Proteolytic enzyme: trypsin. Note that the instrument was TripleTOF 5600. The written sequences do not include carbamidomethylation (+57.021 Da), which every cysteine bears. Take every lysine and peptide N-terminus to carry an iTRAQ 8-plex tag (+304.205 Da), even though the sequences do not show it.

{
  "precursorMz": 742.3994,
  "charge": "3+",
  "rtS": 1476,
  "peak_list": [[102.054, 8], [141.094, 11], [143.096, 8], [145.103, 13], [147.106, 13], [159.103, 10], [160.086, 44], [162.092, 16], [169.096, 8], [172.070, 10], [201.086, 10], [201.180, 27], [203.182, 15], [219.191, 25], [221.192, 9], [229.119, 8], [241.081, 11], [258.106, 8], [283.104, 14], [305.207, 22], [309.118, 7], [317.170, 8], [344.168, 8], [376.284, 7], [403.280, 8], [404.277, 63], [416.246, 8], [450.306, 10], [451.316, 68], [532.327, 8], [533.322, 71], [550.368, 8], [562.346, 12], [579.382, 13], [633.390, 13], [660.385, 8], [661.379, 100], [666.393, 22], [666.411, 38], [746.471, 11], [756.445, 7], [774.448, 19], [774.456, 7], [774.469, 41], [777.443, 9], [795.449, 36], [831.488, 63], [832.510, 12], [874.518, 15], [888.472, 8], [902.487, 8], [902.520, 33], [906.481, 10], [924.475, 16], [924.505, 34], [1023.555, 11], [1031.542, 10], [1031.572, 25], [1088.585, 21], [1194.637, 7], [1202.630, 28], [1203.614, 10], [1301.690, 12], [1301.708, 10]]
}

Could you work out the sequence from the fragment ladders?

Precursor neutral mass is 2224.176 Da (m/z 742.3994, charge state 3+).

Beginning at water plus a proton (19.018), read the y ions from the C-terminus:
y1 451.316: +432.298 = K(+304.21)
y2 579.382: +128.066 = Q
y3 666.411: +87.029 = S
y4 795.449: +129.038 = E
y5 924.505: +129.056 = E
y6 1023.555: +99.050 = V
y8 1194.637: +171.082 = a gap, perhaps G + N
What is left from the last y ion to MH+: 1030.55 = an unassigned stretch

b ladder from the N-terminus, baseline proton = 1.007:
b1 404.277: +403.270 = V with the terminal +304.21
b2 533.322: +129.045 = E
b3 661.379: +128.057 = Q
b4 774.469: +113.090 = L/I
b5 831.488: +57.019 = G
b6 902.520: +71.032 = A
b7 1031.572: +129.052 = E
b8 1088.585: +57.013 = G
b9 1202.630: +114.045 = N
b10 1301.708: +99.078 = V

This spectrum was matched to VEQLGAEGNVEESQK, which has a computed mass of 2224.180 Da. Telling L from I takes more than these masses.

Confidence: 99%
Peaks accounted for: E immonium 102.05; internal-GN 172.07; internal-AE 201.09; internal-VE 229.12; internal-EQ 258.11; a1 376.28; b1 404.28; y1 451.32; b2 533.32; y2-NH3 562.35; y2 579.38; a3 633.39; b3 661.38; y3 666.41; a4 746.47; b4-H2O 756.45; b4 774.47; y4-H2O 777.44; y4 795.45; b5 831.49; b6 902.52; y5-H2O 906.48; y5 924.51; y6 1023.56; b7 1031.57; b8 1088.59; y8 1194.64; b9 1202.63; b10 1301.71